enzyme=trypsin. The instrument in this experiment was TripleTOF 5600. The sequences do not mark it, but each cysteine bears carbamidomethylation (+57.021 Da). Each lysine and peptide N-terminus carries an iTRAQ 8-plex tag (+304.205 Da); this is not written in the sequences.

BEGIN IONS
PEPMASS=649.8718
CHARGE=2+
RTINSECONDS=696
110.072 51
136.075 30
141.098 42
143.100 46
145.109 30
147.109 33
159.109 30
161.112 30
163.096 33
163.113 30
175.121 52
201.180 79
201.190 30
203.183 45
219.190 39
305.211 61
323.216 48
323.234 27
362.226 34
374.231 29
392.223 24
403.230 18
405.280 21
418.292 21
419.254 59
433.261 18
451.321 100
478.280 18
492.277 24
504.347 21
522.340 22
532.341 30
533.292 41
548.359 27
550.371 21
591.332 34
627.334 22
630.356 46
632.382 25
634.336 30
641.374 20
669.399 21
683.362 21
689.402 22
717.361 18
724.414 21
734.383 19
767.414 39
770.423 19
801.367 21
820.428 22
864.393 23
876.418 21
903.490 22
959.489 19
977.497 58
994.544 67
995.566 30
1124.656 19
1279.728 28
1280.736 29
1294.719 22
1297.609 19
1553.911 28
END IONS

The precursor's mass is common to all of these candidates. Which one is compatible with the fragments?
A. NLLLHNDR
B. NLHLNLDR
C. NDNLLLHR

Choice B (NLHLNLDR).

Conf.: fairly confident
Fragment ions:
305.211 → tag ion
419.254 → b1
175.121 → y1
110.072 → immonium H
630.356 → y5
767.414 → y6
532.341 → b2
504.347 → a2
669.399 → b3
641.374 → p-17^2
1124.656 → b7
403.230 → y3